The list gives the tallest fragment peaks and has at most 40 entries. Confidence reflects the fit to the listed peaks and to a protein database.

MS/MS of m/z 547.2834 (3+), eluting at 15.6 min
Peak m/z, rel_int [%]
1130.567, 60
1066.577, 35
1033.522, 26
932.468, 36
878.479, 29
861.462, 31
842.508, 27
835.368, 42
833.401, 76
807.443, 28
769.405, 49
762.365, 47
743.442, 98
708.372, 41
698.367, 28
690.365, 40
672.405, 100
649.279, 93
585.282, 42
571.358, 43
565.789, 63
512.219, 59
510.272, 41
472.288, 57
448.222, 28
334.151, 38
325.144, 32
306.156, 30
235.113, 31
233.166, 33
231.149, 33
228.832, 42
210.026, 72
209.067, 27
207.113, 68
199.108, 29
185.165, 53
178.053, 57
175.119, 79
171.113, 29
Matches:
1) KFSFPTVALHSMM(+15.99)K (prob. 0.50)
2) KFSFPTVALHSM(+15.99)MK (prob. 0.45)
Positional isomers that this scan does not fully resolve.
Protein: Probable ATP-dependent RNA helicase DDX49 (DDX49, Q9Y6V7)
Position in protein: 270-283
Taxon: Homo sapiens
Observed mass: 1638.828 Da
What each peak is (first sequence):
y5: 649.279
y7: 833.401
y10++: 565.789
y10: 1130.567
y4: 512.219
y7-CH4SO: 769.405
y6: 762.365
y5-CH4SO: 585.282
b4: 510.272
b6: 708.372
b6-H2O: 690.365
y8: 932.468
y10-CH4SO: 1066.577
y5++: 325.144
b8: 878.479
y6-CH4SO: 698.367
y4-CH4SO: 448.222
b7: 807.443
y9: 1033.522

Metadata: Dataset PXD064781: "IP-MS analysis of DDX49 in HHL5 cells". The sample was sourced from Homo sapiens. Sample conditions: strain: HHL5; material: hepatocyte cell line cells; treatment: oleic acid/palmitic acid; time: 24 h; extract: anti-Flag immunoprecipitation, SDS-PAGE lane. Peptides were produced with trypsin as the protease. Mass spectrometer Orbitrap Exploris 480, fragmentation HCD.